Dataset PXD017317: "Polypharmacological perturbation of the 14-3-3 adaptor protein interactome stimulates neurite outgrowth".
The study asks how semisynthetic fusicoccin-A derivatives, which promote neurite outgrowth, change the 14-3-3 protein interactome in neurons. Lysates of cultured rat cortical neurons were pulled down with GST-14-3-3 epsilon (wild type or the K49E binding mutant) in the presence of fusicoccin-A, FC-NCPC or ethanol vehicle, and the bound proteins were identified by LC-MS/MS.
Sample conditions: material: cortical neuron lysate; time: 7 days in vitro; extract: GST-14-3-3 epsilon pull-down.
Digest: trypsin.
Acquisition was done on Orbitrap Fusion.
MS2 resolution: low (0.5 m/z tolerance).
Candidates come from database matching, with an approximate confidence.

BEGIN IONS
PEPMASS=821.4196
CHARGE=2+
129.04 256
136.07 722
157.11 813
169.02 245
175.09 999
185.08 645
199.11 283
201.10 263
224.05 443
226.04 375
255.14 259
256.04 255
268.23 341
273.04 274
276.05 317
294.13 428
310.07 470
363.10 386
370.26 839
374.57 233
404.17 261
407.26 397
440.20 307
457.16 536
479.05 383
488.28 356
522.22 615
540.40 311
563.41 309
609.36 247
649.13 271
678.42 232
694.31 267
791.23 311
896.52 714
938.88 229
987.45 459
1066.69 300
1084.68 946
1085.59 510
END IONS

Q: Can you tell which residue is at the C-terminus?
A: Lysine (K).

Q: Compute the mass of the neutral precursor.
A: 1640.825 Da. Working: subtract the proton mass 1.00728 from the m/z, then multiply by 2.

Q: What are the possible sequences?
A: SPTGNTPPVIDSISEK [firm]

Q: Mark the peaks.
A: 276.05: y2, 363.10: y3, 563.41: y5, 678.42: y6, 791.23: y7, 987.45: y9, 1084.68: y10, 185.08: b2, 457.16: b5, 129.04: y1-H2O, 440.20: b5-NH3, 157.11: a2, 1085.59: y10 M+1

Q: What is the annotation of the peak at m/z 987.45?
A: That's y9 at m/z 987.45, in other words the last 9 residues (PVIDSISEK), charge 1+.

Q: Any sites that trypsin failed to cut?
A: The peptide contains none.

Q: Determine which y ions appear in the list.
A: y2, y3, y5, y6, y7, y9 and y10.